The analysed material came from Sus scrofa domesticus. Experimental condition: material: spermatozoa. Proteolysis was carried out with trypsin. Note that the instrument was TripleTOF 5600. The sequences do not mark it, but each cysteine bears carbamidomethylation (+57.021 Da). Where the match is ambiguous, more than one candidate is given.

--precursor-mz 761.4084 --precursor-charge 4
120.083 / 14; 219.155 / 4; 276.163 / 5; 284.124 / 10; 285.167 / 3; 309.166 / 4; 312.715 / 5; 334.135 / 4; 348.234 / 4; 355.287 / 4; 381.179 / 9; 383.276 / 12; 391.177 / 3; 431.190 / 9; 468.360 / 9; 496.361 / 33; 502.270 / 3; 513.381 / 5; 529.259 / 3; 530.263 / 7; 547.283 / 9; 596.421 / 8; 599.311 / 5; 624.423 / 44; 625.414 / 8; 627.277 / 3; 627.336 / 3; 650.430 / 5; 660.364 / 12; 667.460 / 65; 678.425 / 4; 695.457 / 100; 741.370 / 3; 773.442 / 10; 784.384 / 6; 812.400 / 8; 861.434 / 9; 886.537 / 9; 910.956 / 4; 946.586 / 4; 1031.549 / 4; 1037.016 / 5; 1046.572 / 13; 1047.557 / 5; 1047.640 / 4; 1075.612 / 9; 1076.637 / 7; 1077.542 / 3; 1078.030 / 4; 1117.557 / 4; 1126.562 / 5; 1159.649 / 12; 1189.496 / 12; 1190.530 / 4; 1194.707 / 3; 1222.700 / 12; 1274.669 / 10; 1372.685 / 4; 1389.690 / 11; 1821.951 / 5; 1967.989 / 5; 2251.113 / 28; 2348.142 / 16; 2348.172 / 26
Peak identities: [(695.457, "b6"), (667.460, "a6"), (624.423, "b5"), (496.361, "b4"), (2251.113, "y19"), (2348.172, "y20"), (120.083, "immonium F"), (1046.572, "y8"), (1159.649, "y9"), (660.364, "y5"), (383.276, "b3"), (1222.700, "b11"), (1389.690, "y11"), (1274.669, "y10"), (284.124, "internal PGE"), (773.442, "y6"), (381.179, "internal PPGE"), (886.537, "y7"), (547.283, "y4"), (861.434, "y14++"), (431.190, "internal PGEF"), (1075.612, "b10"), (596.421, "a5"), (530.263, "y4-NH3"), (312.715, "b5++"), (1126.562, "b20-H2O++"), (1967.989, "y16"), (348.234, "b6++"), (910.956, "y15++"), (355.287, "a3"), (946.586, "b9"), (1372.685, "y11-NH3"), (678.425, "b6-NH3"), (1117.557, "y19-NH3++"), (1077.542, "y18++"), (391.177, "y3"), (1194.707, "a11")]
Top candidate: RLLIQAPPGEFVNAFDDLCLLIRDEK
Certainty: 0.99
Could also be: none found
Modifications: only the fixed ones | Elemental formula: C137H220N36O40S | Error: +1.2 ppm | Bonds covered: 19 of 25 | Source protein: F-actin-capping protein subunit alpha (CAPZA3, A0A8D0M9B4) | Position in protein: 17-42